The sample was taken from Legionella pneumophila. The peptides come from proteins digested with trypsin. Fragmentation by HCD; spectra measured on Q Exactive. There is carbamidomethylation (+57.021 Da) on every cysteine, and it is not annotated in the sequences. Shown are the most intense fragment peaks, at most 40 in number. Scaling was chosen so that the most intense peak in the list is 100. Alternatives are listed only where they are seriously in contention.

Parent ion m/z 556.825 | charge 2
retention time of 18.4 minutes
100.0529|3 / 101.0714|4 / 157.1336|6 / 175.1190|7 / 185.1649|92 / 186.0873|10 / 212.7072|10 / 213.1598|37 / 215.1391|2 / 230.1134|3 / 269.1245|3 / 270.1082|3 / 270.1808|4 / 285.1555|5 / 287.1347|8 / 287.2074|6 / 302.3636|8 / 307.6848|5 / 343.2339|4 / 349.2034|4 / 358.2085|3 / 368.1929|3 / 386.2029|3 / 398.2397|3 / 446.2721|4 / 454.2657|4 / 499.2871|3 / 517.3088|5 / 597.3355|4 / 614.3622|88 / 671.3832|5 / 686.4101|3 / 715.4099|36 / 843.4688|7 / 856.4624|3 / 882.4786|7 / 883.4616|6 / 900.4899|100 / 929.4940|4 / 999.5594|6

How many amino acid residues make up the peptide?
The peptide has 11 residues.

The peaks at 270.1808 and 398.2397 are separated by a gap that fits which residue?
The step is 128.0589; glutamine (Q) has residue mass 128.0586 and matches it.

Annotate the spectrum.
175.1190 (y_1 +R), 446.2721 (y_4 +ASL), 517.3088 (y_5 +A), 614.3622 (y_6 +P), 307.6848 (y_6++), 715.4099 (y_7 +T), 358.2085 (y_7++), 843.4688 (y_8 +Q), 900.4899 (y_9 +G), 999.5594 (y_10 +V), 213.1598 (b_2 +LV), 270.1808 (b_3 +G), 398.2397 (b_4 +Q), 499.2871 (b_5 +T), 597.3355 (y_6-NH3), 349.2034 (y_7-H2O++), 882.4786 (y_9-H2O), 883.4616 (y_9-NH3), 185.1649 (a_2), 186.0873 (int(GQ)), 230.1134 (int(QT)), 269.1245 (int(GQT-H2O)), 285.1555 (int(VGQ)), 287.1347 (int(GQT)), 386.2029 (int(VGQT)), 101.0714 (imm Q)

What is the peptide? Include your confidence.
#1 LVGQTPAASLR 0.99

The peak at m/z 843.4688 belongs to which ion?
At m/z 843.4688 the ion is y_8, which denotes the last 8 residues (QTPAASLR), charge 1+.